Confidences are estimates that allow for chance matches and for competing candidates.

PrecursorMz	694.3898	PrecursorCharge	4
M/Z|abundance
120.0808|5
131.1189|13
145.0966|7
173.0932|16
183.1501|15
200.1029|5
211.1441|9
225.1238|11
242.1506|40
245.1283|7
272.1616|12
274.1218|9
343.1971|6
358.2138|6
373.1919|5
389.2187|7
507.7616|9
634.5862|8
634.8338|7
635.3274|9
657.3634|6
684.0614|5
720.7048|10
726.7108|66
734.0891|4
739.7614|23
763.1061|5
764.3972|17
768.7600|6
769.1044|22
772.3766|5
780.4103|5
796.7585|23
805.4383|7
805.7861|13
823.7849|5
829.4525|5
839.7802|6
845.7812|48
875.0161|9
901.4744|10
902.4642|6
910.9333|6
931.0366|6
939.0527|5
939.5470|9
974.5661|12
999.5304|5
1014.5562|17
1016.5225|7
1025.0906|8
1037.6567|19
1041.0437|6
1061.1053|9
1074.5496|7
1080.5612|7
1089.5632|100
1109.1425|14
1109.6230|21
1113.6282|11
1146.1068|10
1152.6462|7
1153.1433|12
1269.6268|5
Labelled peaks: imm(F) = 120.08, a2 = 145.10, b2 = 173.09, b3 = 272.16, b4 = 343.20, y20+++ = 739.76, y21+++ = 768.76, y15++ = 875.02, y16++ = 939.05, y16++ iso1 = 939.55, y17++ = 974.57, y18++ = 1025.09, y9 = 1037.66, y20++ = 1109.14, y21++ = 1152.65, y21++ iso1 = 1153.14
Proposed peptide: TAVAQSPATAQSLNFHLPLSVRPQLK (confidence 0.90)
Formula: C124H204N36O36
Theoretical neutral mass: 2773.5239 Da
Precursor mass error: +2.2 ppm
Intensity explained: 21%
Backbone bonds with an ion: 10 of 25
Protein's organism: Mus musculus
Measured neutral mass: 2773.530 Da
Order taken from the database: T1-A2, P7-A8, S12-L17, P18-K26

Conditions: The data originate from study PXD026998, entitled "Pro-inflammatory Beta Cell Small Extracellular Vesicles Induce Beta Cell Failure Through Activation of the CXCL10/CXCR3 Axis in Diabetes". Organism: Mus musculus. The sample: strain: MIN6; material: small extracellular vesicles from beta cells. Protease for the digest: trypsin. Setup: Orbitrap Fusion Lumos, HCD.